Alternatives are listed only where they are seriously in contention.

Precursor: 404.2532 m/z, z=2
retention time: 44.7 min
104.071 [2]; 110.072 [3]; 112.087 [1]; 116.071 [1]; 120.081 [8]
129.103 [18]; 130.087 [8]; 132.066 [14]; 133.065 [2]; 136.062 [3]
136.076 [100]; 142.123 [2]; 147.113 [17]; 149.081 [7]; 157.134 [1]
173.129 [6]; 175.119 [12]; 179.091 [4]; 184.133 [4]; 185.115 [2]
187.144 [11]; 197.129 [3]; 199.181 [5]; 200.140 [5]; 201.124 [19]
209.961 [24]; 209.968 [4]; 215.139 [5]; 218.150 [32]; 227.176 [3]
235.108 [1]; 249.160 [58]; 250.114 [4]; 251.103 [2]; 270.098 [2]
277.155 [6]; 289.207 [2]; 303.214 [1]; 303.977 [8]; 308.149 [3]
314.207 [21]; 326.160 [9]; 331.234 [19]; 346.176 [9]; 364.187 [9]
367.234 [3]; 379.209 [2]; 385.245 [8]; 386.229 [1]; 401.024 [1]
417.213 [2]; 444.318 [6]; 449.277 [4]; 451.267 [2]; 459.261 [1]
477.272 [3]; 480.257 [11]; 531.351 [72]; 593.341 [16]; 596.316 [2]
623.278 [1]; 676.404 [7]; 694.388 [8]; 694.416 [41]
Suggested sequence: LYSLLAK (99%)
Molecular formula: C39H66N8O10; Calculated monoisotopic mass: 806.4902 Da; Share of listed intensity explained: 70%; Bonds covered: 6 of 6; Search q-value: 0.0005; From protein: ADP-ribosylhydrolase ARH1 (Adprh, P54923); Location: 84-90; Order not shown by the fragments: none
Peak annotations: immonium Y = 136.076 | y5 = 531.351 | a2 = 249.160 | y6 = 694.416 | y2 = 218.150 | y3-17 = 314.207 | y3 = 331.234 | y2-17 = 201.124 | y1-18 = 129.103 | y1 = 147.113 | b3 = 364.187 | b3-18 = 346.176 | internal SLLA = 385.245 | y1-17 = 130.087 | y6-18 = 676.404 | b2 = 277.155 | y4 = 444.318 | y2-18 = 200.140 | internal LL-28 = 199.181 | a4 = 449.277 | b4 = 477.272 | internal LL = 227.176 | internal YS = 251.103 | b4-18 = 459.261

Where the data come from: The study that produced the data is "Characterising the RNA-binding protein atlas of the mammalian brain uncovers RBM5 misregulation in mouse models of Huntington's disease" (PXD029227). The sample is from Mus musculus. Experimental condition: material: brain hemisphere dissociated cells; genotype: wild type (R6/2 littermate); treatment: UV cross-linked (254 nm); extract: oligo(dT) pull-down of RNA-bound peptides; method: Q Exactive HF, C18 nanoLC, DDA. enzyme=trypsin. Note that fragmentation was by HCD.